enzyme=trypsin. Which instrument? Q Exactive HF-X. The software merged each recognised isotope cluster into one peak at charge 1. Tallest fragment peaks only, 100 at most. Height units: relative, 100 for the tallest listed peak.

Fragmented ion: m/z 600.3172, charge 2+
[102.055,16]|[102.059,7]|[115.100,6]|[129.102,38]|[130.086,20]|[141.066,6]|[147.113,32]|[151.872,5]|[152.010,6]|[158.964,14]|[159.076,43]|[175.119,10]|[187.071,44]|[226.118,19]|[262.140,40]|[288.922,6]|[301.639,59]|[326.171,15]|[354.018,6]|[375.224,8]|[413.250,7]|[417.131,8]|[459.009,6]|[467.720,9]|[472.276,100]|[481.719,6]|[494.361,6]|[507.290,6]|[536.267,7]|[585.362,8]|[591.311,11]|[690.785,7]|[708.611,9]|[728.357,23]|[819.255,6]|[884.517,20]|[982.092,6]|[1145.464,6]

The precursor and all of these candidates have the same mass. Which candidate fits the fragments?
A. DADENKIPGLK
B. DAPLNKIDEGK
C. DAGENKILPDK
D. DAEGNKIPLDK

Option D.

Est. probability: 99%
Peak annotations: 102.055 is imm. E, 129.102 is y1-H2O, 130.086 is y1-NH3, 147.113 is y1, 159.076 is a2, 187.071 is b2, 262.140 is y2, 326.171 is internal-PLD, 375.224 is y3, 413.250 is internal-GNKI, 472.276 is y4, 507.290 is y9(2+), 585.362 is y5, 591.311 is precursor-H2O(2+), 728.357 is b7, 884.517 is y8